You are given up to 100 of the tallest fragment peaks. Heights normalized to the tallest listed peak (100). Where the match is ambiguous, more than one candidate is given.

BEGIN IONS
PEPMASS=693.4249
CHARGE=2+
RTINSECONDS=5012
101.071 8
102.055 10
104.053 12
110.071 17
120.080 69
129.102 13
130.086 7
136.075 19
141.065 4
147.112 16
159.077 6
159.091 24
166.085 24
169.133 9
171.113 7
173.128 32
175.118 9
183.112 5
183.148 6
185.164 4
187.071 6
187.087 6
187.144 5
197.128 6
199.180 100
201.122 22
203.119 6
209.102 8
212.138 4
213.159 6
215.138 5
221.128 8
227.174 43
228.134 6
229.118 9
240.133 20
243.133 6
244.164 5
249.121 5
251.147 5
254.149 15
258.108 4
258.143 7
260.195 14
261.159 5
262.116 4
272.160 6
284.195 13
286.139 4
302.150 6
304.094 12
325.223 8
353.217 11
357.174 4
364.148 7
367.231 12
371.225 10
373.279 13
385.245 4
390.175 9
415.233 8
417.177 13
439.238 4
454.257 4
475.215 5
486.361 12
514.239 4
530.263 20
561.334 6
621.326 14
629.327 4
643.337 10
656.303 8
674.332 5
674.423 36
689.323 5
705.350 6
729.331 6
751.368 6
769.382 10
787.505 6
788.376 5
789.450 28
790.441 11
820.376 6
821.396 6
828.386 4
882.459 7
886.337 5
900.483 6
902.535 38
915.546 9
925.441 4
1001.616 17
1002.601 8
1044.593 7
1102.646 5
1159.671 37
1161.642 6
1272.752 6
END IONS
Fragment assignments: 147.112 -> y1, 260.195 -> y2, 373.279 -> y3, 486.361 -> y4, 674.423 -> y6, 789.450 -> y7, 902.535 -> y8, 1102.646 -> y10, 1159.671 -> y11, 1272.752 -> y12, 227.174 -> b2, 284.195 -> b3, 385.245 -> b4, 900.483 -> b9, 129.102 -> y1-H2O, 130.086 -> y1-NH3, 367.231 -> b4-H2O, 199.180 -> a2, 240.133 -> int GTV-H2O, 254.149 -> int LGT-H2O, 258.143 -> int GTV, 272.160 -> int LGT, 286.139 -> int IDG, 302.150 -> int GML, 304.094 -> int DGM, 371.225 -> int LGTV, 415.233 -> int GMLL, 417.177 -> int IDGM, 104.053 -> immonium M
Possible identities:
* LLGTVIDGMLLLK - 0.99
Modifications: none; Mass error: -0.8 ppm; Taxon: Homo sapiens; Order not fixed by the main ion series: G8-M9

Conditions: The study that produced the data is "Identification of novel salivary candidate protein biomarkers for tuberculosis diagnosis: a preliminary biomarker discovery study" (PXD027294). Organism of origin: Homo sapiens. Recorded for this sample: material: saliva. Enzyme used for proteolysis: trypsin. Instrument: Q Exactive, HCD.